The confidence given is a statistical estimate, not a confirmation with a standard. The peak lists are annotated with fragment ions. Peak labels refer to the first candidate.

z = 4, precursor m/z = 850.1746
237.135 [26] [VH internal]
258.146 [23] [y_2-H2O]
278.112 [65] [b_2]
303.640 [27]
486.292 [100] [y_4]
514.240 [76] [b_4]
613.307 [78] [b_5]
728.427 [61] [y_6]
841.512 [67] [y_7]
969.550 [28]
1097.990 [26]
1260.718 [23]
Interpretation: YNVHVYTDYTDGTHSGTILGAYQINKPLEK
P(correct): 90%
Chemical formula: C153H229N39O49 | Theoretical neutral mass: 3396.6626 Da | Precursor mass error: +2.0 ppm | Explained intensity: 83% | Bond coverage: 6 of 29 | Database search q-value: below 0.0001 | Observed mass: 3396.669 Da | Stretches of unproven order: Y1-N2, V3-H4, Y6-Q23, N25-K26, P27-K30

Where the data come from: Organism: Streptococcus mutans serotype C. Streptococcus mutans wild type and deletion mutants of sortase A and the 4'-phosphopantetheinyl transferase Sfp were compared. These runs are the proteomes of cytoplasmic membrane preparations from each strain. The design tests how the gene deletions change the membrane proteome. Experimental condition: material: cytoplasmic membrane; medium: Terleckyj defined medium; genotype: srtA deletion. The protein sample was treated with trypsin for digestion. Source instrument: Q Exactive HF.